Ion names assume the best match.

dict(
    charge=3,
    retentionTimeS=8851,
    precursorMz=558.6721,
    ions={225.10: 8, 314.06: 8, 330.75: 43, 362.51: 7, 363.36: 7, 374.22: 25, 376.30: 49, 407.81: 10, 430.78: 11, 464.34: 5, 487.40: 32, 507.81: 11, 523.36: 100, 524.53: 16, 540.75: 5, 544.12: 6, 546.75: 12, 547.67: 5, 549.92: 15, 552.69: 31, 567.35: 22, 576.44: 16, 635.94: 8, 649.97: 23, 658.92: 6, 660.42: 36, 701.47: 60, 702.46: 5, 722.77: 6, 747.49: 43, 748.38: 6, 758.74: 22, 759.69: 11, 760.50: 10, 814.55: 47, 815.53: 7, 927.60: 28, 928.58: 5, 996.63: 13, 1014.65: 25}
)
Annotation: 376.30: y1 | 523.36: y2 | 660.42: y3 | 330.75: y3²⁺ | 747.49: y4 | 374.22: y4²⁺ | 430.78: y5²⁺ | 487.40: y6²⁺ | 701.47: b5 | 814.55: b6 | 407.81: b6²⁺ | 927.60: b7 | 464.34: b7²⁺ | 1014.65: b8 | 507.81: b8²⁺ | 576.44: b9²⁺ | 649.97: b10²⁺ | 996.63: b8-H2O | 567.35: b9-H2O²⁺ | 552.69: precursor-H2O³⁺ | 524.53: y2 iso1 | 702.46: b5 iso1 | 748.38: y4 iso1 | 815.53: b6 iso1 | 928.58: b7 iso1
Leading candidate: (tmt)-AVTAELLSHFK(tmt) (0.99)
Modified residues: a TMT 6/10/11-plex tag on the N-terminus and a TMT 6/10/11-plex tag on K11
Precursor error: +1.6 ppm
Cleavages seen: 6 of 10
From protein: Ethanolamine-phosphate cytidylyltransferase (PCYT2, Q99447)
Precursor neutral mass: 1672.994 Da
Cleavage: one end was not made by the enzyme
Order not fixed by the main ion series: A1-E5

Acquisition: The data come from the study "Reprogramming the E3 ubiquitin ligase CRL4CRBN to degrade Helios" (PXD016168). Species: Homo sapiens. Sample conditions: run type: fraction series; strain: Jurkat; material: cells; health: T-cell acute lymphoblastic leukemia cell line; time: 4 hours; tmt channels: vehicle (DMSO) x3, ALV1 1 µM, ALV2 1 µM; fraction: 15. Cleaved with trypsin. Fragmentation: CID; instrument: Orbitrap Fusion Lumos. Fragment tolerance: 0.5 m/z.